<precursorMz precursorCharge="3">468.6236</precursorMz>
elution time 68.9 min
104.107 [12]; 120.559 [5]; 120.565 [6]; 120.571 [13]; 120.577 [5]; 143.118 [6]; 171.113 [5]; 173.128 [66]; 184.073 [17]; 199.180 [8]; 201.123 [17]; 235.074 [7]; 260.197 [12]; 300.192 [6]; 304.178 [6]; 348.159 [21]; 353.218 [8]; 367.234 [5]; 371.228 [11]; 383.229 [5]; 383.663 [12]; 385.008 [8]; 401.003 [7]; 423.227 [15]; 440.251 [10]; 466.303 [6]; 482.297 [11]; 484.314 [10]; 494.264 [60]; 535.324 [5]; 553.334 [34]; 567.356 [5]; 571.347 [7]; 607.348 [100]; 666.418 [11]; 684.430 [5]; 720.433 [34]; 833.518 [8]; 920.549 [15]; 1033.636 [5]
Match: SLVALSLILAM(diox)LK, fairly high, 90%
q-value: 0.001
Protein match: Mitotic chromosome and X-chromosome-associated protein mix-1 (mix-1, Q09591)
Organism: Caenorhabditis elegans
Precursor neutral mass: 1402.849 Da
Order not fixed by the main ion series: S1-L2, L12-K13
Assigned peaks:
* 143.118 = internal VA-CO
* 171.113 = internal VA
* 173.128 = a2
* 201.123 = b2
* 235.074 = internal AM(diox)
* 260.197 = y2
* 300.192 = b3
* 304.178 = y5++
* 348.159 = internal LAM(diox)
* 353.218 = b4-H2O
* 371.228 = b4
* 423.227 = y3
* 466.303 = b5-H2O
* 484.314 = b5
* 494.264 = y4
* 553.334 = b6-H2O
* 571.347 = b6
* 607.348 = y5
* 666.418 = b7-H2O
* 684.430 = b7
* 720.433 = y6
* 833.518 = y7
* 920.549 = y8
* 1033.636 = y9

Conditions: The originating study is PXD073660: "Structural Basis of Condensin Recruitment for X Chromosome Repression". Sample from Caenorhabditis elegans. The sample: treatment: BS3 cross-linking; dose: 0.5 mM BS3; extract: in-gel trypsin digest of cross-linked bands. Digestion of the proteins employed trypsin. Run on Orbitrap Ascend.